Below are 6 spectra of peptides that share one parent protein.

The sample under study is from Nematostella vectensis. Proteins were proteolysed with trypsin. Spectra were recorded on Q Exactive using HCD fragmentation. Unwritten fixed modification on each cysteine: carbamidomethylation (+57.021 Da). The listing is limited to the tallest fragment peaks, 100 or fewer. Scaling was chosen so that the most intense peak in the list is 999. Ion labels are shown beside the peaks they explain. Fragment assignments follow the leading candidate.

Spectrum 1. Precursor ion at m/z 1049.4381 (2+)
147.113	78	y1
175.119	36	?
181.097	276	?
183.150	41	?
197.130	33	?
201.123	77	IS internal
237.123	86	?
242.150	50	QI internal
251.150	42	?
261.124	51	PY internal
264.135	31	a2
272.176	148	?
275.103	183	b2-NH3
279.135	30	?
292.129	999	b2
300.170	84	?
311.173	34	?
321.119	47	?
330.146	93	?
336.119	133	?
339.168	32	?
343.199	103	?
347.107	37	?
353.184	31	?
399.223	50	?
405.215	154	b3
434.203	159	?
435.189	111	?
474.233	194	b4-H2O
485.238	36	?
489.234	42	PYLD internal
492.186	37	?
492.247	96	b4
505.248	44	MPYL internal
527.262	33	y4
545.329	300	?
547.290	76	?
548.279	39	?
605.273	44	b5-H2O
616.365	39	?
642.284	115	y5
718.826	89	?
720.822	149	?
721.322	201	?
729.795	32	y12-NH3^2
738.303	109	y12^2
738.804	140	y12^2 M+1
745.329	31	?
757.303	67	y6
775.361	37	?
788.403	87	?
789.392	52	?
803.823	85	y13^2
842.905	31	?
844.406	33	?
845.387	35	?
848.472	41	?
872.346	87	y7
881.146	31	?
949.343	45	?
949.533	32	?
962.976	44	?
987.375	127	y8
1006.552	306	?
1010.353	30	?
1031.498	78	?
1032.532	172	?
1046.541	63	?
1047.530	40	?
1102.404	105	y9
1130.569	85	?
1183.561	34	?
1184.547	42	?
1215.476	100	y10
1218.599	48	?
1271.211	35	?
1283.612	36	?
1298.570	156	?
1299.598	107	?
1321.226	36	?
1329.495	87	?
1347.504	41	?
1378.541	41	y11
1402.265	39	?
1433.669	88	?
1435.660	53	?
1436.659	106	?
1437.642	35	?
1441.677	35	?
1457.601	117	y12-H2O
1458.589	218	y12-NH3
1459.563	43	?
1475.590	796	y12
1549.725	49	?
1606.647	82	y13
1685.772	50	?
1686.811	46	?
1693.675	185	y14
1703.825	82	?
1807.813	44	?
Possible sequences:
1) YQISMPYLDDDDDENHK (99%)

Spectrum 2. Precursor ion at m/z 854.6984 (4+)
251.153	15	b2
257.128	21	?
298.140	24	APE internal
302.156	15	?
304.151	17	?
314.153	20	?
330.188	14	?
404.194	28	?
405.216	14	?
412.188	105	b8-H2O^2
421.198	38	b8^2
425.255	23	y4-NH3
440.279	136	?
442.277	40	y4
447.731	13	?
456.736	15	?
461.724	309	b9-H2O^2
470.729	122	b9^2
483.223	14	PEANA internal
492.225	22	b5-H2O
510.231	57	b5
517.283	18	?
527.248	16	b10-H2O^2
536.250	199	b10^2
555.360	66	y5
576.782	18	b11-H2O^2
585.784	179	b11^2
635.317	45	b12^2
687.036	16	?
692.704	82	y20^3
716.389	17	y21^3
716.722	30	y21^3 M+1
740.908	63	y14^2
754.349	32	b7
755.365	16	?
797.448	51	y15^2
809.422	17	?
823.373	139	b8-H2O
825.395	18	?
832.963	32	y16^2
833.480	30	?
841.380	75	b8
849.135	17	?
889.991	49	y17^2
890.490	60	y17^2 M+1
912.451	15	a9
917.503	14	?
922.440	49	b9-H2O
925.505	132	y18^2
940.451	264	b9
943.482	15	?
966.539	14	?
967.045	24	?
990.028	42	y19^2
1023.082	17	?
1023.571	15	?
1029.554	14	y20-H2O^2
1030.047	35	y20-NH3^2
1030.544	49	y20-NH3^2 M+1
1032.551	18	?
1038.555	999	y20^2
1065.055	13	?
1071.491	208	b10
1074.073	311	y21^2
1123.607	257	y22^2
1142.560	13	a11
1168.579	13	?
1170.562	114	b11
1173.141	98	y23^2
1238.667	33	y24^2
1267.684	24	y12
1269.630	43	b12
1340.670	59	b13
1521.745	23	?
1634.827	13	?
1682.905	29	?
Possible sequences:
1) HIDGSPFSVMVVAPEANAIGRPCGVGLEIPGLR (99%)

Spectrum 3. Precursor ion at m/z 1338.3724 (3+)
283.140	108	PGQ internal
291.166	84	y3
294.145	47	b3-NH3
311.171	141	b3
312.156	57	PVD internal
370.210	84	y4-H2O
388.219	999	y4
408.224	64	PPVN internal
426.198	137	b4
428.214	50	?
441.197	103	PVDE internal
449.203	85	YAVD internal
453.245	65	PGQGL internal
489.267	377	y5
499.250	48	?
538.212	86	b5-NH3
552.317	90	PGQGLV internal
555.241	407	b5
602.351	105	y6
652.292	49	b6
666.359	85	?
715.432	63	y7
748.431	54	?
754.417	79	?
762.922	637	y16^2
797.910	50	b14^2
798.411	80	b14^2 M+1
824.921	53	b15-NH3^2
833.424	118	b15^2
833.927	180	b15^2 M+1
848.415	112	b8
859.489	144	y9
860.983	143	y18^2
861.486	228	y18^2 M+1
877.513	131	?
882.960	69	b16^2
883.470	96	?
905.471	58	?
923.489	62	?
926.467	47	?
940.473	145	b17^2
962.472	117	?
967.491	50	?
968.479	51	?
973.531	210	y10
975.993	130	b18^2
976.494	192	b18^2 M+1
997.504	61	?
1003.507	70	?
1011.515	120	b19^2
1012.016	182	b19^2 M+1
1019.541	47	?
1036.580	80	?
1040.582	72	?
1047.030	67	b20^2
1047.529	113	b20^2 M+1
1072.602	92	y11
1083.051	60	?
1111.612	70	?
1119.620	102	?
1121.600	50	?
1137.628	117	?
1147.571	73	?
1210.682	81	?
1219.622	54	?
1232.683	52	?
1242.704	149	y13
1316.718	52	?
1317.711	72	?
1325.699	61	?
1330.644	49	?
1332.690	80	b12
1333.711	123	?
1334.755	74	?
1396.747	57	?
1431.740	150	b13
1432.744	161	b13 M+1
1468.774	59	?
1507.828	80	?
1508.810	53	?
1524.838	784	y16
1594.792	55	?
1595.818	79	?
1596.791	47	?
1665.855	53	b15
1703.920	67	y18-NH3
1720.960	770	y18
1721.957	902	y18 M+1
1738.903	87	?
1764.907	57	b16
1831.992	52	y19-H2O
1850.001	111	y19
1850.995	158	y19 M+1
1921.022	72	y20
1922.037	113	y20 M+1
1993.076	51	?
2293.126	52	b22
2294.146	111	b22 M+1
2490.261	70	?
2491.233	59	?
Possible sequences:
1) NPVDEPPVNKELVYAVDAAAAEPVPGQGLVNGSLLTPSGK (99%)

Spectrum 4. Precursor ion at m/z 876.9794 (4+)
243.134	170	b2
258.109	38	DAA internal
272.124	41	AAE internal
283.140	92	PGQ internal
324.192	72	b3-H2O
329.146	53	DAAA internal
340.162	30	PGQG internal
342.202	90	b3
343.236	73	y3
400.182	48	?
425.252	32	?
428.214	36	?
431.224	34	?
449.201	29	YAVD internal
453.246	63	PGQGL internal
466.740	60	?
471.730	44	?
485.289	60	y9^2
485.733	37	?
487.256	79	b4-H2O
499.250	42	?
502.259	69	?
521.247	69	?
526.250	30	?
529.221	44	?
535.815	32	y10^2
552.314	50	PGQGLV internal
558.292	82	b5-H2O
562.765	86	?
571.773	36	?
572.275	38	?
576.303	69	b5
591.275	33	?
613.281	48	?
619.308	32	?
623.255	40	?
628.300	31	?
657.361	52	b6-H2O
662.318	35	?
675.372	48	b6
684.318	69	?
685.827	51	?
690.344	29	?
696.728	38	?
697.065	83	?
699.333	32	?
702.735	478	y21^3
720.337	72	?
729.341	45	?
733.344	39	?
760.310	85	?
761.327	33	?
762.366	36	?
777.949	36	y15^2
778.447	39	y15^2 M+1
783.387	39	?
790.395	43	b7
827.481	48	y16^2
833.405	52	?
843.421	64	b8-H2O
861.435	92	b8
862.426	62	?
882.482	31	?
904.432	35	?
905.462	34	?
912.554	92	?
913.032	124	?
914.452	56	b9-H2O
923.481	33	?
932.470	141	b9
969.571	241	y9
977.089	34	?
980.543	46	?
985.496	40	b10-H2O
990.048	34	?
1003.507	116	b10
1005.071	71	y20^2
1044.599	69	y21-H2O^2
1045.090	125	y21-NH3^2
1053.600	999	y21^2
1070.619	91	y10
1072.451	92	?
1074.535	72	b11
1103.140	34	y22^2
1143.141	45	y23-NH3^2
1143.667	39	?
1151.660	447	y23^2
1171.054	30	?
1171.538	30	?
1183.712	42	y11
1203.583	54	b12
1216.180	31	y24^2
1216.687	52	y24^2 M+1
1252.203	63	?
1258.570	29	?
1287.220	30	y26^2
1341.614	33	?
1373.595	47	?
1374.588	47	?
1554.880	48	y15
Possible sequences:
1) ELVYAVDAAAAEPVPGQGLVNGSLLTPSGKKEPVK (99%)

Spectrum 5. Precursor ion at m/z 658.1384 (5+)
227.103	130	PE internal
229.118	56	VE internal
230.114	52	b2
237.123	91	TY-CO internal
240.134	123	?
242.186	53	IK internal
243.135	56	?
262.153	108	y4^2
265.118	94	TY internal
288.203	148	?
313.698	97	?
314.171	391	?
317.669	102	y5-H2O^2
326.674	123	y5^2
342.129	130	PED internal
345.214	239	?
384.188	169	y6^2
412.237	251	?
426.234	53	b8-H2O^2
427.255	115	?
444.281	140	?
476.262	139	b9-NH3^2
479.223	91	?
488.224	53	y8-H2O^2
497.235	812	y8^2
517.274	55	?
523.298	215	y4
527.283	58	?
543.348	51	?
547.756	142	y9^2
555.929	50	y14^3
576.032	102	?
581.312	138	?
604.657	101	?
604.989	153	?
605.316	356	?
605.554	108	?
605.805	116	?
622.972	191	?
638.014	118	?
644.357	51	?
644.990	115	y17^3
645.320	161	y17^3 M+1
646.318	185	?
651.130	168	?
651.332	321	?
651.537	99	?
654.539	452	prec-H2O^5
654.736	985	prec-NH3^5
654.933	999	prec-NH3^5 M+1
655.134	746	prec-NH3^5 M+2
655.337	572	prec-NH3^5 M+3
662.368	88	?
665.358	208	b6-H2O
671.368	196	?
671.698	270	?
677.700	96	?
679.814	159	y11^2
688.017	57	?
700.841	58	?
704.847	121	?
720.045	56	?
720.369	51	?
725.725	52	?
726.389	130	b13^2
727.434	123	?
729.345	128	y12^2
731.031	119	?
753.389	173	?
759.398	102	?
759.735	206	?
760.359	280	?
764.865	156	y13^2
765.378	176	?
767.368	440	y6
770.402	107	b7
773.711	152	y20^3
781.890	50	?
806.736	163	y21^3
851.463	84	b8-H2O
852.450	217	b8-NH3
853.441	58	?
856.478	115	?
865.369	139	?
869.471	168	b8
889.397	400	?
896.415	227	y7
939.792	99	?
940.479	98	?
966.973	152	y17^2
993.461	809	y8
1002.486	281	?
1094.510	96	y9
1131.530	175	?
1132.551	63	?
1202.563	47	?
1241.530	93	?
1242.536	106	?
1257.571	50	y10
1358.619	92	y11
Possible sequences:
1) QTIKPDSVVEEKPGIHAVTYTPEDEGRYK (99%)

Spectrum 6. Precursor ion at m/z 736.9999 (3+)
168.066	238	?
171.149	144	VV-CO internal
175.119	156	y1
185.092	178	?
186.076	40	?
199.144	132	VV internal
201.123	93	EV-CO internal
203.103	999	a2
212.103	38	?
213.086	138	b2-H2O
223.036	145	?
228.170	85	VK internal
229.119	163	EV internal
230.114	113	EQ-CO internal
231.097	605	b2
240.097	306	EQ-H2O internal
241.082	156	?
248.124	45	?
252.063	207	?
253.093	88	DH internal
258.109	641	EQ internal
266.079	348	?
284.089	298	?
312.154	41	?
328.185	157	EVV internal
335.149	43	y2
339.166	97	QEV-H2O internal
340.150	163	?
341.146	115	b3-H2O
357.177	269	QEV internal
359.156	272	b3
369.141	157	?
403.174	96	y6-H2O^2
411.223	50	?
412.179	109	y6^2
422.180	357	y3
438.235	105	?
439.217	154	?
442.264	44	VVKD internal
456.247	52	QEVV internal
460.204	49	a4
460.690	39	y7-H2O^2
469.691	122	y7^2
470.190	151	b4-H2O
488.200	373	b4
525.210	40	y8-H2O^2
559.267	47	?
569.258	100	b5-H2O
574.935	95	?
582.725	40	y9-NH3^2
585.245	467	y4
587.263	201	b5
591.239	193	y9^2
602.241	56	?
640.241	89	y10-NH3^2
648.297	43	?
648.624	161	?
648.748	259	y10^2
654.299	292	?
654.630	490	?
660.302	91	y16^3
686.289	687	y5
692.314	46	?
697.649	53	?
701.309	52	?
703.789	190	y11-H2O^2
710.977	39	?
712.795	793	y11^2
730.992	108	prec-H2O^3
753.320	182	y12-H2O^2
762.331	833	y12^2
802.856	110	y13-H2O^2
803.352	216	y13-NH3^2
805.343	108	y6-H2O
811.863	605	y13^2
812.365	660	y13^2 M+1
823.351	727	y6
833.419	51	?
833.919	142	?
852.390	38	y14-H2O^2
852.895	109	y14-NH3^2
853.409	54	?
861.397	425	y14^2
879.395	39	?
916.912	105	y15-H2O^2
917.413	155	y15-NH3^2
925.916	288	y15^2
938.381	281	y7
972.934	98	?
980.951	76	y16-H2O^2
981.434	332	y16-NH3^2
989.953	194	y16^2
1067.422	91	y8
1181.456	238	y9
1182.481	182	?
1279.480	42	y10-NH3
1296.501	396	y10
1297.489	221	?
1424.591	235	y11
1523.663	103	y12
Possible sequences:
1) TEQEVVVKDNEDHTYSCR (99%)

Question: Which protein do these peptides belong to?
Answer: Calponin-homology (CH) domain-containing protein (NEMVEDRAFT_v1g239614, A7RNL3).